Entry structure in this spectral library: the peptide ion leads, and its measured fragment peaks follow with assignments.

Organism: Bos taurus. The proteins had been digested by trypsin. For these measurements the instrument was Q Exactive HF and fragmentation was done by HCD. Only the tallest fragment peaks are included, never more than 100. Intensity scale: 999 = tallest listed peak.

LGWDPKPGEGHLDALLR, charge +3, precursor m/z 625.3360
picco 110.071 int. 185 = immonium H
picco 120.081 int. 78
picco 129.102 int. 403
picco 130.065 int. 59
picco 143.117 int. 46 = a2
picco 147.112 int. 51
picco 155.082 int. 38 = int(PG)
picco 159.092 int. 615 = immonium W
picco 169.133 int. 227
picco 171.112 int. 96 = b2
picco 173.092 int. 33
picco 175.119 int. 238 = y1
picco 183.150 int. 47
picco 185.092 int. 33 = int(DP-28)
picco 187.145 int. 45
picco 200.139 int. 57
picco 213.089 int. 45 = int(DP)
picco 215.103 int. 62
picco 215.140 int. 35
picco 216.113 int. 46 = int(GW-28)
picco 217.137 int. 204
picco 221.086 int. 42
picco 226.121 int. 39
picco 226.155 int. 352 = int(PK)
picco 227.498 int. 42
picco 228.136 int. 40
picco 242.079 int. 42
picco 244.108 int. 100 = int(GW)
picco 245.133 int. 100
picco 246.093 int. 33
picco 271.178 int. 40 = y2-17
picco 285.087 int. 86
picco 302.113 int. 101 = int(WD)
picco 341.180 int. 43 = int(DPK)
picco 357.189 int. 46 = b3
picco 359.126 int. 74
picco 359.184 int. 82
picco 403.228 int. 37
picco 415.236 int. 40
picco 419.249 int. 65 = y7^2
picco 447.762 int. 57 = y8^2
picco 468.259 int. 118
picco 468.600 int. 64
picco 468.749 int. 45
picco 472.222 int. 143 = b4
picco 472.326 int. 182 = y4
picco 478.206 int. 35 = int(PGEGH)
picco 512.286 int. 97 = y9^2
picco 518.256 int. 55
picco 540.796 int. 61 = y10^2
picco 541.289 int. 48
picco 566.289 int. 65 = int(PKPGEG)
picco 569.268 int. 52 = b5
picco 573.788 int. 53
picco 580.322 int. 59 = y11-18^2
picco 587.350 int. 316 = y5
picco 587.643 int. 71 = y16^3
picco 587.788 int. 45 = b11^2
picco 587.968 int. 108
picco 588.291 int. 97
picco 589.319 int. 999 = y11^2
picco 603.307 int. 43
picco 646.309 int. 118
picco 653.368 int. 110 = y12^2
picco 675.356 int. 65
picco 679.284 int. 33
picco 692.406 int. 110
picco 693.400 int. 58
picco 700.433 int. 261 = y6
picco 701.892 int. 386 = y13^2
picco 703.355 int. 55
picco 706.317 int. 34
picco 759.404 int. 43 = y14^2
picco 777.353 int. 235
picco 801.402 int. 42
picco 802.401 int. 46
picco 817.394 int. 74
picco 829.466 int. 95
picco 835.456 int. 48
picco 837.496 int. 43 = y7
picco 880.954 int. 71 = y16^2
picco 890.437 int. 101
picco 892.455 int. 33
picco 893.416 int. 63
picco 894.526 int. 94 = y8
picco 895.516 int. 36
picco 910.511 int. 34
picco 931.473 int. 34
picco 935.483 int. 101
picco 957.525 int. 45
picco 964.503 int. 39
picco 988.466 int. 51
picco 1004.481 int. 195
picco 1005.483 int. 234
picco 1037.494 int. 54 = b10
picco 1038.513 int. 46
picco 1080.568 int. 53 = y10
picco 1136.526 int. 46
picco 1137.546 int. 43
picco 1177.632 int. 600 = y11
Estimated confidence: 99%